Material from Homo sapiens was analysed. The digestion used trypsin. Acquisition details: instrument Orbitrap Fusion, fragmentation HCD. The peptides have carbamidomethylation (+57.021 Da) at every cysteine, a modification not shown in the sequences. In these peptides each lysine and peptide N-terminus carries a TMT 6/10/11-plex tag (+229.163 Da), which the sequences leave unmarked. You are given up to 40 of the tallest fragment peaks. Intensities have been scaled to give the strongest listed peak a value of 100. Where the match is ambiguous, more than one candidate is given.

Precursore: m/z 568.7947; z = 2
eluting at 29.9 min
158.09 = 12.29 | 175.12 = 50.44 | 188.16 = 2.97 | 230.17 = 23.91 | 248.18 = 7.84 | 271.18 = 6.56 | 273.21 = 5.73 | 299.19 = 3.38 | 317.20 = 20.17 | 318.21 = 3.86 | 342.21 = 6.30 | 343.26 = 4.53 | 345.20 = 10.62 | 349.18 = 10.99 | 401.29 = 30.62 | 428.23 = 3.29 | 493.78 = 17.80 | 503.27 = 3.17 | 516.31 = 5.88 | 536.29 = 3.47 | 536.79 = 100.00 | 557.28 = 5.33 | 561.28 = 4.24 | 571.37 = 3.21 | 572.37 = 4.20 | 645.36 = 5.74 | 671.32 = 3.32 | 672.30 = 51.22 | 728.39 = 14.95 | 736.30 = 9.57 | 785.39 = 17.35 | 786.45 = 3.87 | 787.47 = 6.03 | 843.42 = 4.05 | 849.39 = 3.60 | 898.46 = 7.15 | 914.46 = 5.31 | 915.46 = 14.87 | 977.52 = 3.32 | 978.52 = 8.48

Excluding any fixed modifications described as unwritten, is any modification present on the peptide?
Yes, modified as follows: oxidation on M2.

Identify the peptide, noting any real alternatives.
DM[Oxidation]EDLLR
Probability: 99%

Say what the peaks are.
158.09 → y_1-NH3
175.12 → y_1
230.17 → whole tag
271.18 → y_2-NH3
317.20 → a_1
345.20 → b_1
401.29 → y_3
428.23 → b_2-CH4SO
516.31 → y_4
536.79 → precursor-CH4SO^2
557.28 → b_3-CH4SO
645.36 → y_5
672.30 → b_4-CH4SO
728.39 → y_6-CH4SO
736.30 → b_4
785.39 → b_5-CH4SO
849.39 → b_5

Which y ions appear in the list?
y1, y3, y4 and y5.